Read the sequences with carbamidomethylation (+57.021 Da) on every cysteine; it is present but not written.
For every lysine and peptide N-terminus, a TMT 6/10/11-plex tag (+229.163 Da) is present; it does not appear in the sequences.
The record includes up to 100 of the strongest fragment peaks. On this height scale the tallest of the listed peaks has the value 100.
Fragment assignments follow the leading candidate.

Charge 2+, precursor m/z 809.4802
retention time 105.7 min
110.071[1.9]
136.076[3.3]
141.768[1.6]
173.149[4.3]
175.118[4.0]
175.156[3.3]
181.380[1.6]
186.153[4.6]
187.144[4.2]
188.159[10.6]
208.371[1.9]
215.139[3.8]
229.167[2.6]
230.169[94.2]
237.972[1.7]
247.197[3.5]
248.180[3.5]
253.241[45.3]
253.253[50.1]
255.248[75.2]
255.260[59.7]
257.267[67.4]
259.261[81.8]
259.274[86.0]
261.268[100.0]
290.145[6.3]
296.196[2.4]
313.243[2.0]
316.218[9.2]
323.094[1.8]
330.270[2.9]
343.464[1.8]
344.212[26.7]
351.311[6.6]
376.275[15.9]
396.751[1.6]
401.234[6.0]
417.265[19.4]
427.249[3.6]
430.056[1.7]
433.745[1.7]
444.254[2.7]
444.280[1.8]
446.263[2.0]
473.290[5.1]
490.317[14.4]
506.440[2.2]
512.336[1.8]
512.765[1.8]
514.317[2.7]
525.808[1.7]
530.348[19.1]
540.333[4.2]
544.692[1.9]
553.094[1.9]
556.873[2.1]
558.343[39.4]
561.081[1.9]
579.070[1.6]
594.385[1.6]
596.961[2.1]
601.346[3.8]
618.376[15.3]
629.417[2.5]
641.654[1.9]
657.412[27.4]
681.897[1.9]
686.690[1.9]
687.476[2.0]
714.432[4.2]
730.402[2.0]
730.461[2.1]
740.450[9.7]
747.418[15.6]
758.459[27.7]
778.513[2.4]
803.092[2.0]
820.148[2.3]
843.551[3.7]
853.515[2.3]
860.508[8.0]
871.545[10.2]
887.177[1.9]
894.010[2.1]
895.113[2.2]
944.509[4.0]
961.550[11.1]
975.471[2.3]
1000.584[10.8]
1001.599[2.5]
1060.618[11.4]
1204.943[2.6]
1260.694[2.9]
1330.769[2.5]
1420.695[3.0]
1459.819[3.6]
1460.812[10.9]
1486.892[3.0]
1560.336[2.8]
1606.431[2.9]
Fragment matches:
376.275: y1
490.317: y2
618.376: y3
747.418: y4
860.508: y5
961.550: y6
1060.618: y7
344.212: b1
558.343: b3
657.412: b4
758.459: b5
871.545: b6
1000.584: b7
473.290: y2-17
601.346: y3-17
427.249: b2-18
540.333: b3-18
740.450: b5-18
316.218: a1
417.265: a2
530.348: a3
629.417: a4
730.461: a5
843.551: a6
230.169: whole tag
ID: NTIVTLEQNK, 99%
Mods: only the fixed ones
Formula: C65[13C]8H126N16[15N]2O22
Error: -2.8 ppm
Bonds covered: 8 of 9
Protein match: Enoyl-CoA delta isomerase 1, mitochondrial (MGAL_10B027626, A0A8B6DKX6)

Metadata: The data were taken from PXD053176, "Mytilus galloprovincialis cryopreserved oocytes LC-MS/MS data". Taxon: Mytilus galloprovincialis. Sample conditions: material: oocytes; multiplexed conditions: seawater control, DMSO 1.5 M, ethylene glycol 1.5 M, each cryoprotectant with flash freezing or monitored slow freezing; fraction: 5. Protein digestion was performed with trypsin. Note that the instrument was LTQ Orbitrap Elite.